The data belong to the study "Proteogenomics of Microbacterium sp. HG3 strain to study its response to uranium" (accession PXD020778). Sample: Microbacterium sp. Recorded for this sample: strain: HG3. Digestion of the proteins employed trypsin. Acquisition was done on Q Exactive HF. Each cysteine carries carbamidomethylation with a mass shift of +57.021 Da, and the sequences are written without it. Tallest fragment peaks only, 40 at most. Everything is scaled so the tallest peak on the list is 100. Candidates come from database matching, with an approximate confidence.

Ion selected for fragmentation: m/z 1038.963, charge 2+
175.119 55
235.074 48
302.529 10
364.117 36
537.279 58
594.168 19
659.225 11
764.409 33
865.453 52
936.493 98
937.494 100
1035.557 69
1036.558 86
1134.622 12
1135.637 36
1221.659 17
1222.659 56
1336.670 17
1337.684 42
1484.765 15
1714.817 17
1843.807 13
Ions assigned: 175.119 (y1 +R), 537.279 (y5), 764.409 (y7 +NL), 865.453 (y8 +T), 936.493 (y9 +A), 1035.557 (y10 +V), 1134.622 (y11 +V), 1221.659 (y12 +S), 235.074 (b2 +M(ox)S), 364.117 (b3 +E), 594.168 (b5 +DD), 937.494 (y9 M+1), 1036.558 (y10 M+1)
Proposed sequence: M(ox)SEDDFDSVVATNLGGTFR
Est. probability: 0.99
Next best: none
Modifications: oxidation on M1 | Formula: C87H133N23O34S | Monoisotopic mass: 2075.9106 Da | Backbone bonds with an ion: 11 of 18 | Order taken from the database: M1-S2, F6-D7, N13-L14, G15-F18